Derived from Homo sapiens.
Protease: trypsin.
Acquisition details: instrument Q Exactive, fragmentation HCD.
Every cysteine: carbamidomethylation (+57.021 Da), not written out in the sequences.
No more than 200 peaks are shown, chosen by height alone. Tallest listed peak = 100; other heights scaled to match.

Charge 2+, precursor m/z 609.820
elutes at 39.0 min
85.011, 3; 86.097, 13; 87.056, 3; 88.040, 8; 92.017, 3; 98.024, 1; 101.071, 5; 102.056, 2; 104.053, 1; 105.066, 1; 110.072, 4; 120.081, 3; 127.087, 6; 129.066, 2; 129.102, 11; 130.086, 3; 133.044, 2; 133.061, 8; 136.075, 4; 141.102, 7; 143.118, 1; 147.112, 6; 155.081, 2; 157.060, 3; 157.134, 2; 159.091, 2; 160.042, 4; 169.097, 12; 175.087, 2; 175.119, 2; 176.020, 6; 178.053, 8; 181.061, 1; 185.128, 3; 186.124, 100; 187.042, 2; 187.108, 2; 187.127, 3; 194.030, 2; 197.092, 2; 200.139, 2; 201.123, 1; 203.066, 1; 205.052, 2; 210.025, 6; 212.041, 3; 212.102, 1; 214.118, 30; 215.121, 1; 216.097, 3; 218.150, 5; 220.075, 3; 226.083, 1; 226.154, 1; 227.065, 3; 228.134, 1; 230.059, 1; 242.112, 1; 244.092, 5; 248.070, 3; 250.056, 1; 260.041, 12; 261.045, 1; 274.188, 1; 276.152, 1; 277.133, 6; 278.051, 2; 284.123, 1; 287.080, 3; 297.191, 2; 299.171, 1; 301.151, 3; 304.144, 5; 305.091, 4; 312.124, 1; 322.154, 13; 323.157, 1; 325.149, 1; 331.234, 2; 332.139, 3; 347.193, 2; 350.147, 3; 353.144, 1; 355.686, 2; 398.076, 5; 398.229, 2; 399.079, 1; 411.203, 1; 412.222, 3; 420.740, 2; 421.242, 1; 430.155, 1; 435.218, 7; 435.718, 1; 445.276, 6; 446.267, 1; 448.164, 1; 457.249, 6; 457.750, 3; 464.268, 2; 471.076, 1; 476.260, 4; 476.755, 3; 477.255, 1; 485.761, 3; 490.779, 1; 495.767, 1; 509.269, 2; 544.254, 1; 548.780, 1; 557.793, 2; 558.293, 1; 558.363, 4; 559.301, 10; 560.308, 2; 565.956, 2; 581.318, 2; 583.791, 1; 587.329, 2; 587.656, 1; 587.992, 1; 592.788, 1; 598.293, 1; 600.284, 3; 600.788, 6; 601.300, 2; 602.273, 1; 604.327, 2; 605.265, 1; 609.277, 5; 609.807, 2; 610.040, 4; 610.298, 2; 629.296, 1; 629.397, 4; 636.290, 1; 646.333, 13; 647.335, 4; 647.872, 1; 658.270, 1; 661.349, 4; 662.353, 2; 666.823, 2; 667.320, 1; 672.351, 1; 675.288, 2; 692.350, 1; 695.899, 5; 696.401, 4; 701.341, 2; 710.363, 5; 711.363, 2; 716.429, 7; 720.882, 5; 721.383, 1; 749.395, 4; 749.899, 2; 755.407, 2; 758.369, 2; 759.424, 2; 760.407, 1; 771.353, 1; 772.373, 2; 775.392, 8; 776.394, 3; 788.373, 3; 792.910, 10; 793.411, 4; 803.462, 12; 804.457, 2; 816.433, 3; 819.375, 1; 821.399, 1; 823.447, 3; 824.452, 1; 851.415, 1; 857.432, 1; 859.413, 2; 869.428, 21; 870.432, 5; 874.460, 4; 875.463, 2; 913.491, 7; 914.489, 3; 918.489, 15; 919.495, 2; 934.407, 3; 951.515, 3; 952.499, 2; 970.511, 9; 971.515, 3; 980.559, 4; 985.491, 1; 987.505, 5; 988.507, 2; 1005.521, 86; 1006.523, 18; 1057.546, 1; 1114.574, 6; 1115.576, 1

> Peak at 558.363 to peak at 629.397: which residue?
The separation is 71.034, consistent with alanine (A) at residue mass 71.037.

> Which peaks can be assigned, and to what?
86.10 immonium L/I; 87.06 a1; 88.04 immonium D; 129.10 y1-H2O; 130.09 y1-NH3; 147.11 y1; 157.13 internal-AL-CO; 169.10 internal-VS-H2O; 185.13 internal-AL; 186.12 a2; 187.11 internal-VS; 187.13 a2 13C; 197.09 b2-NH3; 200.14 y2-H2O; 201.12 y2-NH3; 203.07 internal-SD; 214.12 b2; 215.12 b2 13C; 218.15 y2; 228.13 internal-LN; 284.12 b3-NH3; 299.17 internal-ALN; 301.15 b3; 331.23 y3; 445.28 y4; 558.36 y5; 601.30 prec-NH3^2; 629.40 y6; 716.43 y7; 803.46 y8; 918.49 y9; 919.50 y9 13C; 987.51 y10-H2O; 988.51 y10-H2O 13C; 1005.52 y10; 1006.52 y10 13C

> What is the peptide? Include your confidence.
NVSDSSALNLAK
P(correct): 0.99
Close rivals: none found